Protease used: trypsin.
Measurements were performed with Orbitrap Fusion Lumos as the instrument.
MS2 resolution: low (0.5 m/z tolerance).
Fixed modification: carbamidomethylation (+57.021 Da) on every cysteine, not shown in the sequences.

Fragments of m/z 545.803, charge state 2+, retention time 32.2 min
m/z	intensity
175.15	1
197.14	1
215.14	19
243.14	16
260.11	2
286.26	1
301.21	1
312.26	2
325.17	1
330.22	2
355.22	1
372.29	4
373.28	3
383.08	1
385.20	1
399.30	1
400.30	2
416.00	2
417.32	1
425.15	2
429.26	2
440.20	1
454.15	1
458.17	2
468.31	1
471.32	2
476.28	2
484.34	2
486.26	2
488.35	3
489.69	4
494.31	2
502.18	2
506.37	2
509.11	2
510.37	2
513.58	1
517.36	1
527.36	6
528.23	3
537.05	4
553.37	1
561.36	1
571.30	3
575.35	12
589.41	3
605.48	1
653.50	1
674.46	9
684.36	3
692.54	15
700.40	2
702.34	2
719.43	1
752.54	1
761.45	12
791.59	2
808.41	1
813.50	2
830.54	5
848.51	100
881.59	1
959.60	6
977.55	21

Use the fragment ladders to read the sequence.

Precursor m/z 545.803, charge 2+, neutral mass 1089.591 Da.

We read the y series from the C-terminus, starting from water plus a proton (19.018):
y? 373.28: +354.26 = a stretch of undetermined residues
y? 488.35: +115.07 = D
y? 575.35: +87.00 = S
y? 674.46: +99.11 = V
y? 761.45: +86.99 = S
y? 848.51: +87.06 = S
y? 977.55: +129.04 = E
Final y -> MH+: 113.05 = L/I

The b series is read from the N-terminus and starts from a proton (1.007):
b2 243.14: +242.13 = possibly E + L/I, or K/Q + N
b3 330.22: +87.08 = S

Partial sequence: LESSVSD(354.26 Da). L = Leu or Ile.

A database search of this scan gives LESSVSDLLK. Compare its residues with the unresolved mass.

The gap of 354.26 is LLK, calculated 354.263.
Whole peptide: calculated 1089.592 Da, measured 1089.591.

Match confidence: secure
Matched peaks: 215.14 = a2; 243.14 = b2; 330.22 = b3; 372.29 = y7-H2O++; 373.28 = y3; 488.35 = y4; 537.05 = precursor-H2O++; 575.35 = y5; 674.46 = y6; 761.45 = y7; 830.54 = y8-H2O; 848.51 = y8; 959.60 = y9-H2O; 977.55 = y9